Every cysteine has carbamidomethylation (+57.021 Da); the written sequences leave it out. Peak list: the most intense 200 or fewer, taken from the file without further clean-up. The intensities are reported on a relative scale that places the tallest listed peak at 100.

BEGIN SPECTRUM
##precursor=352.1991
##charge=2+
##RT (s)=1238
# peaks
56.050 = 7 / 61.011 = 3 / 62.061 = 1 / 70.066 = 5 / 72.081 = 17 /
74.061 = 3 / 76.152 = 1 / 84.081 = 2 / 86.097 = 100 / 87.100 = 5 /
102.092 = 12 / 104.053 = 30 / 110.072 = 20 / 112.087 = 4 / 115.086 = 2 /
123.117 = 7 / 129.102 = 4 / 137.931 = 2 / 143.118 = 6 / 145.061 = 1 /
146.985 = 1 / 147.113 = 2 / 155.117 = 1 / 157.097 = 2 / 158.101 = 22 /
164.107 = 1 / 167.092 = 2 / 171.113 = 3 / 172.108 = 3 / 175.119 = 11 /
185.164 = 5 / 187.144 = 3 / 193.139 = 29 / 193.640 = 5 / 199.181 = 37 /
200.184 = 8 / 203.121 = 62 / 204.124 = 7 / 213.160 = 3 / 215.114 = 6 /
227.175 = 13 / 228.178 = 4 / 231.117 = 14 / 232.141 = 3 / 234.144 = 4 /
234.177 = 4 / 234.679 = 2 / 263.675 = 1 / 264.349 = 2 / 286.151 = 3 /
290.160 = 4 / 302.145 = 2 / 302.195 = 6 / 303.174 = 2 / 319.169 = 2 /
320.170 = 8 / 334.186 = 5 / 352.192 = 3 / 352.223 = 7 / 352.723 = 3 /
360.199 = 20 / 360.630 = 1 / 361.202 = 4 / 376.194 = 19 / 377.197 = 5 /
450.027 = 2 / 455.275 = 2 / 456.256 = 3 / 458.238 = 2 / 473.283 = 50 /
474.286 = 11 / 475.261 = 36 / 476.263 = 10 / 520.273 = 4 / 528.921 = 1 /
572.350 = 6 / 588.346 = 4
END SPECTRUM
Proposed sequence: MVLGAGR (prob. 99%)
PTMs: none
Formula: C29H54N10O8S
Error: -1.5 ppm
Bonds covered: 6 of 6
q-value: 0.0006
Protein: Protein arginine N-methyltransferase 5 (PRMT5, O14744)
Species: Homo sapiens
Neutral mass: 702.384 Da
Cleavage: one end was not made by the enzyme
Peak assignments:
m/z 72.081: immonium V
m/z 86.097: immonium L/I
m/z 87.100: immonium L/I isotope
m/z 104.053: immonium M
m/z 112.087: immonium R-NH3
m/z 143.118: internal LG-CO
m/z 171.113: internal LG
m/z 175.119: y1
m/z 185.164: internal VL-CO
m/z 203.121: a2
m/z 204.124: a2 isotope
m/z 213.160: internal VL
m/z 215.114: y2-NH3
m/z 231.117: b2
m/z 232.141: y2
m/z 286.151: y3-NH3
m/z 303.174: y3
m/z 360.199: y4
m/z 361.202: y4 isotope
m/z 456.256: y5-NH3
m/z 473.283: y5
m/z 474.286: y5 isotope
m/z 572.350: y6

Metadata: Sample origin: Homo sapiens. Anti-Flag or IgG agarose pull-down from HSV-1-infected HEK293T expressing Flag-CAD; on-bead DTT/IAA reduction-alkylation, trypsin digestion, C18 desalting; C18 PepMap nanoLC, Q Exactive positive mode, top-14 DDA; Proteome Discoverer SEQUEST with Minora label-free quantification. The sample: strain: HEK293T; material: cell lysate; genotype: overexpression of Flag-tagged CAD; treatment: HSV-1 infection. Digestion: trypsin. Setup: Q Exactive, HCD.